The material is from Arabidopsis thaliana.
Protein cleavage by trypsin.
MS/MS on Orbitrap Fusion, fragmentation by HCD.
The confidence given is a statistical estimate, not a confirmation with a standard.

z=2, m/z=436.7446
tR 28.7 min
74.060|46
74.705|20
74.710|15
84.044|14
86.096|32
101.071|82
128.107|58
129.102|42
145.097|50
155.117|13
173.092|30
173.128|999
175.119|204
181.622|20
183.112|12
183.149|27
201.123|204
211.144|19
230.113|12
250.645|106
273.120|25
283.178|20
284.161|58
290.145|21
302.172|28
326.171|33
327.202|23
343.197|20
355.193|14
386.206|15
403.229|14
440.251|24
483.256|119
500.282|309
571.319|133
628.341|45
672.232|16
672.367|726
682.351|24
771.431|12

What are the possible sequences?
TVTAPLDR (99%)

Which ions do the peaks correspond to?
74.060 is a1, 86.096 is L/I immonium, 145.097 is int TA-CO, 173.092 is int TA, 173.128 is a2, 175.119 is y1, 183.112 is b2-H2O, 183.149 is int PL-CO, 201.123 is b2, 211.144 is int PL, 250.645 is y4^2, 273.120 is y2-NH3, 284.161 is b3-H2O, 290.145 is y2, 302.172 is b3, 326.171 is int PLD, 386.206 is y3-NH3, 403.229 is y3, 483.256 is y4-NH3, 500.282 is y4, 571.319 is y5, 672.367 is y6, 771.431 is y7

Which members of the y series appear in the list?
y1, y2, y3, y4, y5, y6 and y7.

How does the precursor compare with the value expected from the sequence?
Error -1.9 ppm vs. calculated m/z 436.7454.

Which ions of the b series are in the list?
b2 and b3.